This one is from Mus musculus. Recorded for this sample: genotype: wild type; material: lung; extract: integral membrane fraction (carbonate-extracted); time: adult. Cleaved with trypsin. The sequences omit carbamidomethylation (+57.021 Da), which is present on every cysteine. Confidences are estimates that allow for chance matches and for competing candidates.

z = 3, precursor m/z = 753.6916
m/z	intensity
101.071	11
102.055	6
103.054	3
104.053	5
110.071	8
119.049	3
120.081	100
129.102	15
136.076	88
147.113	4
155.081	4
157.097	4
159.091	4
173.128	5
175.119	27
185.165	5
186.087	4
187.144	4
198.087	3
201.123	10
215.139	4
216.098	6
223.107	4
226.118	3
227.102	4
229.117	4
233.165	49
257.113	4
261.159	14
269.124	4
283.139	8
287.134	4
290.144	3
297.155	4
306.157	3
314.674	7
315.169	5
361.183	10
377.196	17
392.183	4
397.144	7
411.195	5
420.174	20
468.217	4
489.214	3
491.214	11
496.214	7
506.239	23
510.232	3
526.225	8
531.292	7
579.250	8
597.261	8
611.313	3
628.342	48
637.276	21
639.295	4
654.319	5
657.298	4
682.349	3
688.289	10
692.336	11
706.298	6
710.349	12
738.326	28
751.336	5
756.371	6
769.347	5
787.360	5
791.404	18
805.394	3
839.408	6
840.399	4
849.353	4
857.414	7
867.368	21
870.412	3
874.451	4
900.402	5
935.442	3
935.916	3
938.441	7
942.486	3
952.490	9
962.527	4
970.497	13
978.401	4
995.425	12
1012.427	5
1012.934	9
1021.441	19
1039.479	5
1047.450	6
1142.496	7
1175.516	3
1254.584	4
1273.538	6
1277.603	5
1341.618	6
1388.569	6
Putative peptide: (+27.99)-DLYANTVLSGGTTM(+15.99)YPGIADR (confidence 45%); (+27.99)-DLYANTVLSGGTTM(+15.99)YPGLADR (confidence 45%)
Observed mass: 2258.053 Da
Identified fragments, taking the likeliest candidate: Imm-M 104.053 | Imm-Y 136.076 | y1 175.119 | GGT-H2O internal 198.087 | GGT internal 216.098 | a2 229.117 | b2 257.113 | ANT-H2O internal 269.124 | ANT internal 287.134 | y2 290.144 | NTV-H2O internal 297.155 | y6-NH3++ 306.157 | y6++ 314.674 | NTV internal 315.169 | y3 361.183 | a3 392.183 | b3 420.174 | b4 491.214 | y5 531.292 | y6-NH3 611.313 | y6 628.342 | b6-H2O 688.289 | b6 706.298 | b7-H2O 787.360 | y7 791.404 | y8 938.441 | y9 1039.479 | y12 1254.584 | y13 1341.618